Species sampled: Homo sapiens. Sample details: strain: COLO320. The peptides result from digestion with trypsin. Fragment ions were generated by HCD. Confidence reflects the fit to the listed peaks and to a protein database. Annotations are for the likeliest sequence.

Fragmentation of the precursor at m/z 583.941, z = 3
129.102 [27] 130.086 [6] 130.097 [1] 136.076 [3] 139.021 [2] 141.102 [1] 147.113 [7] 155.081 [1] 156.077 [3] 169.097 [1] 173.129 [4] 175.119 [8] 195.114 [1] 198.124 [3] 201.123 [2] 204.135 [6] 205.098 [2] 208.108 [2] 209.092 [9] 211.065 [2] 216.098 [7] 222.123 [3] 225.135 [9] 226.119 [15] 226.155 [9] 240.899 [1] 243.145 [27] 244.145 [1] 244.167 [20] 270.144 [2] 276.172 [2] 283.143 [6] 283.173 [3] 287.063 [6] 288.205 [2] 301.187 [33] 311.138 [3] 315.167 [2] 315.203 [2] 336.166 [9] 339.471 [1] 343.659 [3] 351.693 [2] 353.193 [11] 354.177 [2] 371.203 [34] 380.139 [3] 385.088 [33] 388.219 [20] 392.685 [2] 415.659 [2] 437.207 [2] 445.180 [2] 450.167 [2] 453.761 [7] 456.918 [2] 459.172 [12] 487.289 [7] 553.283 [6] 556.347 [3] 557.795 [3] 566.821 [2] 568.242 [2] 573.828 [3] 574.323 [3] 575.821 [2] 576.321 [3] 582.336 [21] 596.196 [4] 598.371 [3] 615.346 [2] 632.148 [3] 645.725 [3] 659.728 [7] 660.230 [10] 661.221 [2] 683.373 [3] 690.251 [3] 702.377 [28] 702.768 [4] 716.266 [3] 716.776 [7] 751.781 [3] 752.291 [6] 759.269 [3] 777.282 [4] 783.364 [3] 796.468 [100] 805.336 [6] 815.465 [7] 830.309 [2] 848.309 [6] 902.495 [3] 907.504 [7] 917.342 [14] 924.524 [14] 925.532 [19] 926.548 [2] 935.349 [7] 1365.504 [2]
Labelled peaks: y1 = 147.113 | y2 = 204.135 | y3 = 301.187 | y4 = 388.219 | y5 = 487.289 | y5++ = 244.145 | y6 = 615.346 | y7 = 702.377 | y7++ = 351.693 | y8 = 815.465 | y9 = 902.495 | b4 = 459.172 | b7 = 690.251 | b8 = 777.282 | b10 = 935.349 | b12++ = 568.242 | y1-H2O = 129.102 | y1-NH3 = 130.086 | b8-H2O = 759.269 | b8-H2O++ = 380.139 | b9-H2O = 830.309 | b9-H2O++ = 415.659 | b10-H2O = 917.342 | int(GSA) = 216.098 | int(SQV) = 315.167
Assignment: M[Oxidation]SHSSSGSASLSQVSPGK
Match confidence: 0.99
Share of listed intensity explained: 29%
From protein: Transcription factor SPT20 homolog (SUPT20H, Q8NEM7)
Position in protein: 423-440
Order not fixed by the main ion series: M1-S4, S5-G7